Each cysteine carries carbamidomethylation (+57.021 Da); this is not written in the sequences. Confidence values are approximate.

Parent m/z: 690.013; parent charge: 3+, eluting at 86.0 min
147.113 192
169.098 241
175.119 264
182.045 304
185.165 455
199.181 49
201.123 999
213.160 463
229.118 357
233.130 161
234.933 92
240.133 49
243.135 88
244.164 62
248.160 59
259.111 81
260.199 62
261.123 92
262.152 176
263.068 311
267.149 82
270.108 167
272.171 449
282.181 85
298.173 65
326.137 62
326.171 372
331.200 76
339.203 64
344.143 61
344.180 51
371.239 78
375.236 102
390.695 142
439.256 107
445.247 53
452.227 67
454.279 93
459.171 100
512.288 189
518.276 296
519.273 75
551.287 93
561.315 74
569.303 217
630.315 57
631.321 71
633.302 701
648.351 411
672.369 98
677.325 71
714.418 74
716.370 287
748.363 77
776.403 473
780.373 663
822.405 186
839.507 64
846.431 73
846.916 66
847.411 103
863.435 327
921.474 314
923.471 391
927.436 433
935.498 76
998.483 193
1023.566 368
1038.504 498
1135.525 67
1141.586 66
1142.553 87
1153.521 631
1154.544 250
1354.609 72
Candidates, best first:
#1 VLYPALGPDGSAFFDM[Oxidation]VPR (confident, 99%)
Matched intensity: 39%
Backbone bonds with an ion: 11 of 18
From protein: Protocadherin gamma-B6 (PCDHGB6, Q9Y5F9)
Residues: 562-580
Organism: Homo sapiens
Observed mass: 2067.017 Da
Order not shown by the fragments: V1-L2, P4-G7, P8-S11
Ions assigned:
* 175.119 = y1 +R
* 272.171 = y2 +P
* 371.239 = y3 +V
* 518.276 = y4 +M[Oxidation]
* 633.302 = y5 +D
* 780.373 = y6 +F
* 390.695 = y6(2+)
* 927.436 = y7 +F
* 998.483 = y8 +A
* 1354.609 = y12
* 846.916 = y16(2+)
* 213.160 = b2 +VL
* 714.418 = b7
* 1141.586 = b12
* 454.279 = y4-64
* 569.303 = y5-64
* 716.370 = y6-64
* 863.435 = y7-64
* 185.165 = a2
* 270.108 = internal GPD
* 282.181 = internal PAL
* 339.203 = internal PALG
* 445.247 = internal LYPA
* 847.411 = y16(2+) isotope

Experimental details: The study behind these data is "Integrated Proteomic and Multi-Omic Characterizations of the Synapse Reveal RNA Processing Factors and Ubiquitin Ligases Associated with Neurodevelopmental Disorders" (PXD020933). The study covers Homo sapiens and Mus musculus. Sample conditions: strain: hiPSC-derived induced neurons; material: induced neurons; time: 3 weeks; extract: postsynaptic density fraction. Proteins were subjected to digestion with trypsin. The instrument was Q Exactive, and the fragmentation method was HCD.